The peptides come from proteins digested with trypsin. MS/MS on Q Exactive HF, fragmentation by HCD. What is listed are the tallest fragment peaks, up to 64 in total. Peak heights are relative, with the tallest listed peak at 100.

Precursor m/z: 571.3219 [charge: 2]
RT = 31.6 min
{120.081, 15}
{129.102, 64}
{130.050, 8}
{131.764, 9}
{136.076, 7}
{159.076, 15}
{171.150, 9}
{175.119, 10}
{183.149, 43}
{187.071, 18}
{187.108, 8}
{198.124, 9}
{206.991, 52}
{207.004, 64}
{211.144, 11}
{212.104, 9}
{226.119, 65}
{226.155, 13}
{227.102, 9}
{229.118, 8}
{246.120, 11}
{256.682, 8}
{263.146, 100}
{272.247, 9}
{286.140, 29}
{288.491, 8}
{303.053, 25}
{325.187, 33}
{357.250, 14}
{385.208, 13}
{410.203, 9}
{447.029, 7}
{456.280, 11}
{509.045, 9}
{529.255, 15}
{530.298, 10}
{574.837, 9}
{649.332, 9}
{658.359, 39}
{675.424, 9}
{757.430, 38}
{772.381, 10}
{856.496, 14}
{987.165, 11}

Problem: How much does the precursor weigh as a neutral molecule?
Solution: 1140.629 Da, calculated as (m/z − 1.00728) × 2.

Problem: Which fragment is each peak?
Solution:
175.119 → y1
530.298 → y6
658.359 → y8
757.430 → y9
856.496 → y10
187.071 → b2
286.140 → b3
385.208 → b4
159.076 → a2

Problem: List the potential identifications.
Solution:
  DAVVVGAGGAGLR (confident, 99%)

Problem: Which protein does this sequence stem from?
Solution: Succinate dehydrogenase [ubiquinone] flavoprotein subunit, mitochondrial (SDHA, P31040), residues 63 to 75.

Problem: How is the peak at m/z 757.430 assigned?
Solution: Assignment for m/z 757.430: y9, i.e. the last 9 residues (VGAGGAGLR), charge 1+.